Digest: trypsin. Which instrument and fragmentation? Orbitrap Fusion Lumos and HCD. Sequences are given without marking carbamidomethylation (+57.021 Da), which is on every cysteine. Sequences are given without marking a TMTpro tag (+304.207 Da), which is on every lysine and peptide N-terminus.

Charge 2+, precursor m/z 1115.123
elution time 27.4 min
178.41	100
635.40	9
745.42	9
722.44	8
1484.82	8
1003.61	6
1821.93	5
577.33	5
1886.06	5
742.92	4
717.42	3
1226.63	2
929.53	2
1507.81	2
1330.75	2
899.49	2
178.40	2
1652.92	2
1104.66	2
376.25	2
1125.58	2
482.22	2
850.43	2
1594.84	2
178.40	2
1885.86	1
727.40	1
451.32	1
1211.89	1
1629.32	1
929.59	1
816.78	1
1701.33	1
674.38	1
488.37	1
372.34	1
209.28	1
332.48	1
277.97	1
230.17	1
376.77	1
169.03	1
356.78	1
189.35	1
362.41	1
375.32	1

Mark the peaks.
635.40: y3; 745.42: b6; 722.44: y4; 1484.82: y12; 1003.61: y7; 577.33: b4; 742.92: y12++; 717.42: a6; 1226.63: b11; 1507.81: b14; 1330.75: y10; 899.49: b8; 1652.92: y14; 1104.66: y8; 376.25: b1; 1125.58: b10; 482.22: internal PGPET; 1594.84: b15; 727.40: b6-H2O; 451.32: y1; 674.38: b5

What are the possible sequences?
AGGSPAPGPETPAISPSK 0.99

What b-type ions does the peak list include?
b1, b4, b5, b6, b8, b10, b11, b14 and b15.

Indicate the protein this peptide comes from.
Deoxyuridine 5'-triphosphate nucleotidohydrolase, mitochondrial (DUT, P33316), residues 85 to 102.

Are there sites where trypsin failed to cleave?
None present.

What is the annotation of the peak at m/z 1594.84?
Assignment for m/z 1594.84: b15, i.e. the first 15 residues (AGGSPAPGPETPAIS), charge 1+.